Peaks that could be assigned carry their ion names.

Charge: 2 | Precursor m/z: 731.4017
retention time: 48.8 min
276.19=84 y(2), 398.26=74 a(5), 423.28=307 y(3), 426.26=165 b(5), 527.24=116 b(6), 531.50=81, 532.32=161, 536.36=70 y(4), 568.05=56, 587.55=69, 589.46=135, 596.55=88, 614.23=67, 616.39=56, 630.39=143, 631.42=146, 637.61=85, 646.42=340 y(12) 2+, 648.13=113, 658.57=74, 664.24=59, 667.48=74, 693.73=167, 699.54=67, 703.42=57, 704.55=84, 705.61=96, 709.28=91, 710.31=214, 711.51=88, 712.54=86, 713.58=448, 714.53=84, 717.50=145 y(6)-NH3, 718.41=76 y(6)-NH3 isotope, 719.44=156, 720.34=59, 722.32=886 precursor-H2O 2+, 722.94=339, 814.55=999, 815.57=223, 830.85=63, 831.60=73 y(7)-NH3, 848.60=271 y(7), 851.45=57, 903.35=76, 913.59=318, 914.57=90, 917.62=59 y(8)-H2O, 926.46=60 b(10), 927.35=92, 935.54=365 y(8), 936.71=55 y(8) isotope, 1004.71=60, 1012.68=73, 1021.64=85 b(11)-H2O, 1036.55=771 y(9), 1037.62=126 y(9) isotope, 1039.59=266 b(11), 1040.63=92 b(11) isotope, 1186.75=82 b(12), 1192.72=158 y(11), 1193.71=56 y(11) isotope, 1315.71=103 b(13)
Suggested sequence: GIVGVTSNPTIFEK
Chance of being right: 99%
Other candidates: none
Modified residues: none; Theoretical neutral mass: 1460.7875 Da; Precursor error: +0.9 ppm; Cleavages seen: 9 of 13; Neutral mass: 1460.789 Da

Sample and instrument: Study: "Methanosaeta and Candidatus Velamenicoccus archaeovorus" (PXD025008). Recorded for this sample: run type: fraction series; organism: Methanosaeta and Candidatus Velamenicoccus archaeovorus (enrichment culture); material: cells; medium: methanogenic medium with limonene as carbon source; extract: 10 000 S pellet (10kS cells); fraction: gel slice 02. Proteins were proteolysed with trypsin. The measurements used LTQ Orbitrap Velos as the mass spectrometer and CID for fragmentation. Fragment tolerance: 0.5 m/z.